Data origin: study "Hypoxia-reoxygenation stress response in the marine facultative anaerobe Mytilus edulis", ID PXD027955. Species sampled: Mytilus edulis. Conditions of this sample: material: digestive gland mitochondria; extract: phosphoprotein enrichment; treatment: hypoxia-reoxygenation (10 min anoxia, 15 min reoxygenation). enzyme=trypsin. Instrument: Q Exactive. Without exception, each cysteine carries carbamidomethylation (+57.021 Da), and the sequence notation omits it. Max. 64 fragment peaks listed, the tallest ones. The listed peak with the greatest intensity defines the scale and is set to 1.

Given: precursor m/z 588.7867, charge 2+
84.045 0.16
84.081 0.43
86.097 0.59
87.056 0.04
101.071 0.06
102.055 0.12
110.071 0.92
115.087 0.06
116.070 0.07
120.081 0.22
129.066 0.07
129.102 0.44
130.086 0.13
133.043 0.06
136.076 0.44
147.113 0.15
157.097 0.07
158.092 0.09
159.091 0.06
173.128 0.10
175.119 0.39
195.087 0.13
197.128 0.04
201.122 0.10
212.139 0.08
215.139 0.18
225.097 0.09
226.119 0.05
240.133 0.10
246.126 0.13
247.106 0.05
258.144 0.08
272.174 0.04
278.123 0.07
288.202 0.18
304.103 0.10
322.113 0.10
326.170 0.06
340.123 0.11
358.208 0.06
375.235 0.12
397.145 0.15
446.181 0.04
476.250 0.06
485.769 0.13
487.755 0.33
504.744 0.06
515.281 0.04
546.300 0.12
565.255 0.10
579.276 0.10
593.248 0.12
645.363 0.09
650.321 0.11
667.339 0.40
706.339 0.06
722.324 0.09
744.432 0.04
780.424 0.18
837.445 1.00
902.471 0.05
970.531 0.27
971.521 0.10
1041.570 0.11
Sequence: DSHGIYESLR - 99%
Modifications: none; Calculated monoisotopic mass: 1175.5571 Da; Precursor mass error: +1.5 ppm; Intensity explained: 56%; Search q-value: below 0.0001; Measured neutral mass: 1175.559 Da; Residues the ladder does not order: D1-S2, Y6-E7
Fragment matches: y1 at 175.119 | y2 at 288.202 | y3 at 375.235 | y5 at 667.339 | y6 at 780.424 | y7 at 837.445 | y8++ at 487.755 | b3 at 340.123 | b4 at 397.145 | y1-NH3 at 158.092 | y3-NH3 at 358.208 | b3-H2O at 322.113 | int. SL-CO at 173.128 | int. HG at 195.087 | int. SL at 201.122 | int. SH at 225.097 | imm(E-H2O) at 84.045 | imm(L/I) at 86.097 | imm(E) at 102.055 | imm(H) at 110.071 | imm(Y) at 136.076